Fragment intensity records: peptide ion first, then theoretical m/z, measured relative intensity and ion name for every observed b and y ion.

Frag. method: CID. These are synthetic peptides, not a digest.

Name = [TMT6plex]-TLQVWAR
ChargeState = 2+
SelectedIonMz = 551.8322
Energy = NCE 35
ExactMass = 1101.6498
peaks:
671.429   999 [b4]
572.361   500 [b3]
857.508   470 [b5]
928.545   450 [b6]
772.446   350 [y6]
175.119   200 [y1]
659.362   180 [y5]
331.218   160 [b1]
531.304   160 [y4]
444.302   140 [b2]
432.235   90 [y3]
246.156   40 [y2]
330.185   10 [y5++]
//

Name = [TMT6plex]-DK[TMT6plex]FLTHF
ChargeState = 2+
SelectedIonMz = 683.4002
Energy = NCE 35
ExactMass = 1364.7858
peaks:
600.861   999 [b6++]
532.331   320 [b5++]
345.197   190 [b1]
1021.603   190 [y6]
962.608   170 [b4]
1063.655   170 [b5]
481.807   160 [b4++]
303.145   110 [y2]
404.193   60 [y3]
511.305   60 [y6++]
849.523   60 [b3]
664.345   40 [y5]
702.455   40 [b2]
517.277   20 [y4]
//

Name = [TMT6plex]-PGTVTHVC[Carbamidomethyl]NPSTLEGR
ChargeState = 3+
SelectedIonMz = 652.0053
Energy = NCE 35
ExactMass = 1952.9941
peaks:
759.400   999 [y7]
411.737   989 [b6++]
685.408   789 [b5]
1033.473   789 [y9]
598.308   709 [b9++]
873.442   470 [y8]
461.271   430 [b7++]
584.361   380 [b4]
541.287   370 [b8++]
822.467   370 [b6]
861.938   320 [b14++]
635.304   280 [y11++]
1132.542   220 [y10]
575.315   140 [y5]
232.140   130 [y2]
485.292   110 [b3]
662.347   100 [y6]
890.448   100 [b15++]
921.536   100 [b7]
474.267   90 [y4]
566.774   80 [y10++]
785.886   80 [y14++]
380.203   60 [y7++]
361.183   50 [y3]
517.240   50 [y9++]
814.396   50 [y15++]
1195.609   50 [b9]
690.351   40 [b11++]
797.416   40 [b13++]
288.161   30 [y5++]
437.225   30 [y8++]
331.677   20 [y6++]
384.244   20 [b2]
735.362   20 [y13++]
740.874   20 [b12++]
327.223   10 [b1]
1081.566   10 [b8]
1269.600   10 [y11]
//

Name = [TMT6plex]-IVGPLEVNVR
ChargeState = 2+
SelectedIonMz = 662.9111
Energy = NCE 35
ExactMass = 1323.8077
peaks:
982.568   999 [y9]
883.500   699 [y8]
838.524   639 [b6]
343.254   609 [b1]
487.299   569 [y4]
442.323   440 [b2]
499.344   280 [b3]
826.478   270 [y7]
709.481   140 [b5]
1051.635   140 [b8]
937.592   120 [b7]
1150.703   120 [b9]
616.341   40 [y5]
274.187   20 [y2]
388.230   20 [y3]
596.397   20 [b4]
729.425   10 [y6]
//

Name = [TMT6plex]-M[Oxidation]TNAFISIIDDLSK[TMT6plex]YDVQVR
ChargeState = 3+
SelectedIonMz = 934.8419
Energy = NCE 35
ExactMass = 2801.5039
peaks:
1151.606   999 [b16++]
501.314   607 [y4]
726.406   607 [y10++]
668.893   594 [y9++]
897.004   270 [y13++]
1163.136   243 [y18++]
1351.713   162 [b10]
1466.740   162 [b11]
1213.660   149 [y19++]
779.405   135 [y6]
810.402   108 [b5]
923.486   95 [b6]
1012.561   95 [b14++]
1070.596   95 [y16++]
616.341   81 [y5]
663.333   81 [b4]
1136.662   81 [y7]
1223.695   81 [y8]
1314.703   67 [b19++]
783.920   54 [y11++]
997.062   54 [y15++]
1094.092   54 [b15++]
1106.115   54 [y17++]
1123.602   54 [b8]
1201.140   54 [b17++]
1265.169   54 [b18++]
1451.806   54 [y10]
377.206   40 [b1]
402.246   40 [y3]
568.835   40 [y7++]
612.351   40 [y8++]
840.462   40 [y12++]
940.520   40 [y14++]
1010.518   40 [b7]
1336.779   40 [y9]
1566.833   40 [y11]
592.296   27 [b3]
1236.686   27 [b9]
1679.917   27 [y12]
//

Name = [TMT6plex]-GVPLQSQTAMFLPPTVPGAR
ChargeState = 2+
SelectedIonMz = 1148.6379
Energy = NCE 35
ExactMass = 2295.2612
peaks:
794.452   999 [y8]
1502.824   589 [b12]
1389.740   290 [b11]
1911.016   290 [y18]
907.536   180 [y9]
1242.671   150 [b10]
1054.604   140 [y10]
386.260   130 [b2]
1572.820   130 [y15]
1111.631   120 [b9]
400.230   110 [y4]
1357.730   110 [y13]
1185.645   100 [y11]
1256.682   100 [y12]
724.456   90 [b5]
939.546   80 [b7]
1040.594   80 [b8]
697.399   70 [y7]
1485.788   70 [y14]
596.397   50 [b4]
811.488   40 [b6]
1005.546   40 [y19++]
1700.879   40 [y16]
499.299   30 [y5]
1599.877   30 [b13]
1897.046   30 [b16]
600.346   20 [y6]
483.313   10 [b3]
743.398   10 [y14++]
786.914   10 [y15++]
850.943   10 [y16++]
956.011   10 [y18++]
1813.963   10 [y17]
//

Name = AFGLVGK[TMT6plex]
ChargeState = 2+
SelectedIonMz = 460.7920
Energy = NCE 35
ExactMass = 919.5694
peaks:
433.297   999 [y2]
488.287   619 [b5]
532.366   509 [y3]
389.218   400 [b4]
376.276   210 [y1]
276.134   70 [b3]
425.273   70 [y6++]
545.308   70 [b6]
702.471   60 [y5]
351.739   50 [y5++]
219.113   40 [b2]
645.450   30 [y4]
323.228   20 [y4++]
//

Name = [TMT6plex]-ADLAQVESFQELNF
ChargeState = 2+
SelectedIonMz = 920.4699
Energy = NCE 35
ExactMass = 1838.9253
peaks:
956.525   999 [b7]
827.482   948 [b6]
728.414   564 [b5]
1190.625   564 [b9]
884.415   333 [y7]
1043.557   282 [b8]
600.355   256 [b4]
1318.684   256 [b10]
1013.457   231 [y8]
650.314   205 [y5]
1560.811   205 [b12]
797.383   154 [y6]
529.318   128 [b3]
1112.526   128 [y9]
1447.727   128 [b11]
522.256   103 [y4]
1240.584   103 [y10]
416.234   77 [b2]
280.129   51 [y2]
301.207   51 [b1]
393.213   51 [y3]
1311.622   51 [y11]
//

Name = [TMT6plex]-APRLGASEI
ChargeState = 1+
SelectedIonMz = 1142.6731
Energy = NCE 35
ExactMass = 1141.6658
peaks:
1011.578   999 [b8]
842.473   360 [y8]
882.536   150 [b7]
554.361   120 [b3]
795.504   70 [b6]
667.445   40 [b4]
724.467   40 [b5]
745.420   20 [y7]
589.319   10 [y6]
//